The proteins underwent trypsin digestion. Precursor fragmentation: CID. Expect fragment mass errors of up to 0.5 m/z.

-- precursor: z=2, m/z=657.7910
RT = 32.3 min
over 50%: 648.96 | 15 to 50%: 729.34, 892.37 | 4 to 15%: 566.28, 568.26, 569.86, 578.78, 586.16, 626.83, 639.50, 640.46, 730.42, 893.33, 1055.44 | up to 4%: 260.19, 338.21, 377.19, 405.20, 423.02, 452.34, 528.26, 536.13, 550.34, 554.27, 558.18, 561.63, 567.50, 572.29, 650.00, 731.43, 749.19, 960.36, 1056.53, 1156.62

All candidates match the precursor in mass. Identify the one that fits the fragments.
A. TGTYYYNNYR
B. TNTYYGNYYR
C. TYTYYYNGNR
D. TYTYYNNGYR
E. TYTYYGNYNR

Option A: TGTYYYNNYR. For the b and y ions, the match counts are 13 for A, 2 for B, 0 for C, 1 for D and 3 for E.

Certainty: 0.99
Matched peaks: 338.21 -> y2 | 405.20 -> b4-18 | 423.02 -> b4 | 452.34 -> y3 | 566.28 -> y4 | 568.26 -> b5-18 | 569.86 -> y8-18(2+) | 578.78 -> y8(2+) | 586.16 -> b5 | 648.96 -> prec-18(2+) | 729.34 -> y5 | 730.42 -> y5 M+1 | 892.37 -> y6 | 893.33 -> y6 M+1 | 960.36 -> b8-17 | 1055.44 -> y7 | 1056.53 -> y7 M+1